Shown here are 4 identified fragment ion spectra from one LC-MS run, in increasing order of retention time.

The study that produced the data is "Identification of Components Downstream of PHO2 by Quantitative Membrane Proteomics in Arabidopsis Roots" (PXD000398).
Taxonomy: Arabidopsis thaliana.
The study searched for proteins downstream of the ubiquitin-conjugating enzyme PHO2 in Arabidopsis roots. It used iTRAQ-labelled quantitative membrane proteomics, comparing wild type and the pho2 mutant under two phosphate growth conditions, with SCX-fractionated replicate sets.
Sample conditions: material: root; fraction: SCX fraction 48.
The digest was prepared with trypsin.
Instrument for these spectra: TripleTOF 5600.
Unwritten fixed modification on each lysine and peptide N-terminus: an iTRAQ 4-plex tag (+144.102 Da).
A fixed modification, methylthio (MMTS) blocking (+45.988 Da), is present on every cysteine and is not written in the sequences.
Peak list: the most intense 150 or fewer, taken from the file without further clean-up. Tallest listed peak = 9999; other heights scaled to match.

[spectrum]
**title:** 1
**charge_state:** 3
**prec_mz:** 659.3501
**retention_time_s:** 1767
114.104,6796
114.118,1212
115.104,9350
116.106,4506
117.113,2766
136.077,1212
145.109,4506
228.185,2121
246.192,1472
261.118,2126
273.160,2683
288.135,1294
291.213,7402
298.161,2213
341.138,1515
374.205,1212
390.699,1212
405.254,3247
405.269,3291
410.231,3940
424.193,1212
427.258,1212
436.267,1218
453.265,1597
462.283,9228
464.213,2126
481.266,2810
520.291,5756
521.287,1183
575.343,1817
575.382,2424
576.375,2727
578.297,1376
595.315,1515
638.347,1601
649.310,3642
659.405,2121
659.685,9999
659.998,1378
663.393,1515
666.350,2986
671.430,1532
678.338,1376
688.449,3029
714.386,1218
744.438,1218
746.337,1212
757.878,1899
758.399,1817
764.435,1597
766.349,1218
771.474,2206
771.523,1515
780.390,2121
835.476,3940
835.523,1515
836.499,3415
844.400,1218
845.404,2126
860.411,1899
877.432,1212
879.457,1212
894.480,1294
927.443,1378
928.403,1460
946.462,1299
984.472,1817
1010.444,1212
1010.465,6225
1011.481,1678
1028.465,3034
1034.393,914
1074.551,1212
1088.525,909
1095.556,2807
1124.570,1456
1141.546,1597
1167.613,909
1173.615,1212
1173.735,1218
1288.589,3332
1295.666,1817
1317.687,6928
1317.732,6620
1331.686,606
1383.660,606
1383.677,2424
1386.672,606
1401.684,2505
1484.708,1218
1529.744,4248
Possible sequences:
1. QHANANM(+15.99)TIM(+15.99)LIGNK 99%
Elemental formula: C77[13C]6H142N24[15N]2O25S2
Labelled peaks: 114.104 reporter ion, 114.118 reporter ion, 115.104 reporter ion, 116.106 reporter ion, 117.113 reporter ion, 145.109 tag ion, 291.213 y1+, 298.161 b4++, 390.699 b6++, 405.254 y2+, 410.231 b2+, 453.265 a3+, 462.283 y3+, 464.213 b7++, 481.266 b3+, 595.315 b4+, 638.347 a5+, 649.310 b5-NH3+, 666.350 b5+, 671.430 y5-NH3+, 688.449 y5+, 757.878 b12++, 780.390 b6+, 835.476 y6+, 927.443 b7+, 1010.465 b8-H2O+, 1028.465 b8+, 1141.546 b9+, 1288.589 b10+, 1317.732 y11-CH4SO+, 1383.660 b11-H2O+, 1401.684 b11+

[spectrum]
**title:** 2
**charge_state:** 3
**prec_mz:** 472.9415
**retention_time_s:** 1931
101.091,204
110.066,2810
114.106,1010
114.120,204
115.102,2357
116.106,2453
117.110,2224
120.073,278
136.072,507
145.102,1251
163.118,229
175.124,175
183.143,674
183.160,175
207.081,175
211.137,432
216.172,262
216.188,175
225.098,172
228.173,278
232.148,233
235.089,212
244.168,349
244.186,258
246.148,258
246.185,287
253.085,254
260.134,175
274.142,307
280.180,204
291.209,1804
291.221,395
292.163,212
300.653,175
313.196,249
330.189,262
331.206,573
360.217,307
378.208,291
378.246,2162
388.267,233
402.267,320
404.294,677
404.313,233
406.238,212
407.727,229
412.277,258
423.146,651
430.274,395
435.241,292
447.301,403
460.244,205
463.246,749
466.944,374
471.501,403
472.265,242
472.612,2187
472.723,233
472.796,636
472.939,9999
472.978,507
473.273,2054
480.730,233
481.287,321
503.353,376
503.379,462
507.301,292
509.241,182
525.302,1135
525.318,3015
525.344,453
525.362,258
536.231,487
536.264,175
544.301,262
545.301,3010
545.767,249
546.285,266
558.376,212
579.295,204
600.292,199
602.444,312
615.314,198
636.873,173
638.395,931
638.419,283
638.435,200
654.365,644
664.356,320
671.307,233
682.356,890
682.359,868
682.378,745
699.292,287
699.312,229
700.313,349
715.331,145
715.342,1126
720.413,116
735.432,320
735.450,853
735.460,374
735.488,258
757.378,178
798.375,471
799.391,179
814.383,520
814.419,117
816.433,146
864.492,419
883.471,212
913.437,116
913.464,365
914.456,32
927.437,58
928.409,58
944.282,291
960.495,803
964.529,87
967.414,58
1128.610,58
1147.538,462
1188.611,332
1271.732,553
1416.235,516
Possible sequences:
1. VSVDHPIFSK 99%
Elemental formula: C60[13C]6H105N15[15N]2O17
Labelled peaks: 114.106 reporter ion, 114.120 reporter ion, 115.102 reporter ion, 116.106 reporter ion, 117.110 reporter ion, 291.209 y1+, 313.196 b2-H2O+, 331.206 b2+, 378.246 y2+, 430.274 b3+, 466.944 precursor-H2O+++, 472.939 precursor+++, 473.273 precursor+++ isotope, 507.301 y3-H2O+, 525.318 y3+, 545.301 b4+, 638.395 y4+, 654.365 a5+, 664.356 b5-H2O+, 682.359 b5+, 735.450 y5+

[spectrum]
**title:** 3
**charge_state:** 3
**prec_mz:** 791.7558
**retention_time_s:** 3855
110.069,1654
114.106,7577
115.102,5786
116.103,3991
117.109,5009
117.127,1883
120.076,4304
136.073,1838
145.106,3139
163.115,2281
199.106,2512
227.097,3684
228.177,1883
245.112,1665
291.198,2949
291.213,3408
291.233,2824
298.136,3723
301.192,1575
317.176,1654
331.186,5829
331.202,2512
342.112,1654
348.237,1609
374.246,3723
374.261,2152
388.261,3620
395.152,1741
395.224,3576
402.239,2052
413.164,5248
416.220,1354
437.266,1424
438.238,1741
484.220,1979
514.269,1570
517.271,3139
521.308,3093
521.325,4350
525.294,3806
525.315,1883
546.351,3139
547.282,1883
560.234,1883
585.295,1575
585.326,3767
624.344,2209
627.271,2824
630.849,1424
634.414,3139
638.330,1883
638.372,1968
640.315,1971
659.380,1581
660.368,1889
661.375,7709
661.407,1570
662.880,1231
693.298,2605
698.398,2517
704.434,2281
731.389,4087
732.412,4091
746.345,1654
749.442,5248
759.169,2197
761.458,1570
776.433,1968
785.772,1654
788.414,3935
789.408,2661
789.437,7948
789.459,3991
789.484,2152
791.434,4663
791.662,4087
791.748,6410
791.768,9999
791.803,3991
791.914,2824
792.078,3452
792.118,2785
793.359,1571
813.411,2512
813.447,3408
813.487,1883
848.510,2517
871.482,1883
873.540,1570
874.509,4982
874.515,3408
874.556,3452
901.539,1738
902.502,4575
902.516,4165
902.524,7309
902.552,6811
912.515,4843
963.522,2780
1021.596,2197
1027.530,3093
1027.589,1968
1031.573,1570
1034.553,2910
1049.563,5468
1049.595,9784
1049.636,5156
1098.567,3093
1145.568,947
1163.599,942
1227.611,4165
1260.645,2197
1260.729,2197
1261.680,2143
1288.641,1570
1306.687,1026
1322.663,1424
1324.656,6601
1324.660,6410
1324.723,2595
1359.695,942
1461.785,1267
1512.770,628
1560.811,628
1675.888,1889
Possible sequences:
1. EKDAGIFPEADVDLFM(+15.99)K 99%
Elemental formula: C99[13C]9H169N22[15N]3O32S
Labelled peaks: 114.106 reporter ion, 115.102 reporter ion, 116.103 reporter ion, 117.109 reporter ion, 291.213 y1+, 331.186 b3++, 395.224 b5++, 514.269 y7++, 521.325 y3-CH4SO+, 525.294 b7++, 546.351 b2+, 585.326 y3+, 661.375 b3+, 698.398 y4+, 731.389 b11++, 732.412 b4+, 789.437 b5+, 791.748 precursor+++, 813.447 y5+, 902.516 b6+, 912.515 y6+, 1021.596 a7+, 1027.530 y7+, 1031.573 b7-H2O+, 1049.595 b7+, 1098.567 y8+, 1227.611 y9+, 1324.656 y10+, 1560.811 b12+

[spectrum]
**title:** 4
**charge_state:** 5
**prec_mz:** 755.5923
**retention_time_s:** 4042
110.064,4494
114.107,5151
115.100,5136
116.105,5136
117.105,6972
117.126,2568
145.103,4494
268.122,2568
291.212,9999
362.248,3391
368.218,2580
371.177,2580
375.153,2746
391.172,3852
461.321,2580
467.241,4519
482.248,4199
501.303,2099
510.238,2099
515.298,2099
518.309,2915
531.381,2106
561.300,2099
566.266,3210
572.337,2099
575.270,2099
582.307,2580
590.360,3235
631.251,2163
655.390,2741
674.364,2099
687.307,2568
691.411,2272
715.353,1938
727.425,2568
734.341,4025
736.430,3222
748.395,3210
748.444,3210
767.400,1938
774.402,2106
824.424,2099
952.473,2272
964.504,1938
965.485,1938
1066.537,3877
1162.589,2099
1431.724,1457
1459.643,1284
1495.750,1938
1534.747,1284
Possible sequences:
1. QGHVVAVTGDGTNDAPALHEADIGLAMGIAGTEVAK 90%
Elemental formula: C156[13C]6H265N45[15N]2O54S
Labelled peaks: 114.107 reporter ion, 116.105 reporter ion, 117.105 reporter ion, 291.212 y1+, 362.248 y2+, 461.321 y3+, 467.241 b3+, 590.360 y4+, 691.411 y5+, 736.430 b6+, 748.444 y6+, 1495.750 b14+